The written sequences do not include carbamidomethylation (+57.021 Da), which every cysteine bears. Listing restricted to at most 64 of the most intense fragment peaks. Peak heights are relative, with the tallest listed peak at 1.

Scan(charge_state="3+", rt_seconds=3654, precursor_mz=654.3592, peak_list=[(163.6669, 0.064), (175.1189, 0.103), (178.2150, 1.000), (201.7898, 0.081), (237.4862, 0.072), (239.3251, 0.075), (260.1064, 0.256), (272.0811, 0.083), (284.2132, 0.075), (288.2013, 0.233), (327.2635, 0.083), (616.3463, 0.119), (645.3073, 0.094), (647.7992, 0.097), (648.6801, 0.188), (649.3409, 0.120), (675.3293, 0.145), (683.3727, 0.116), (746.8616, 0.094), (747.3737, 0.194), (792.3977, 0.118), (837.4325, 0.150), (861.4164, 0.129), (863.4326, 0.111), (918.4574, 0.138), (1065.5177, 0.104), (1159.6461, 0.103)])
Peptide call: RLWVVK(gg)FDKEEEIR [good]
Modified residues: a diglycine remnant of ubiquitin on K6
Elemental formula: C89H141N25O25
Error: +1.4 ppm
Intensity explained: 26%
Bonds covered: 5 of 13
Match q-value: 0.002
From protein: Stalled ribosome sensor GCN1 (GCN1, Q92616)
Protein positions: 1129-1142
Organism: Homo sapiens
Order not shown by the fragments: R1-K6, D8-K9
Interpreted peaks:
288.2013,y2
648.6801,parent-NH3³⁺
837.4325,b12²⁺
675.3293,y5
918.4574,y7
1065.5177,y8
175.1189,y1

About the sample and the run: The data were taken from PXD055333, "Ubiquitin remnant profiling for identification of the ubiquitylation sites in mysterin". Sample species: Homo sapiens. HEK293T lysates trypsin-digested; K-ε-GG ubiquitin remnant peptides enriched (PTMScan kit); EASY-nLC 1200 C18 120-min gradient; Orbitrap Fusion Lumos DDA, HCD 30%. Conditions of this sample: strain: HEK293T; material: cells; genotype: mysterin RING finger mutant (H4014N) overexpression; extract: K-ε-GG ubiquitin remnant peptide enrichment. Protein digestion was performed with trypsin. Peptides were fragmented with HCD and the spectra were recorded on Orbitrap Fusion Lumos.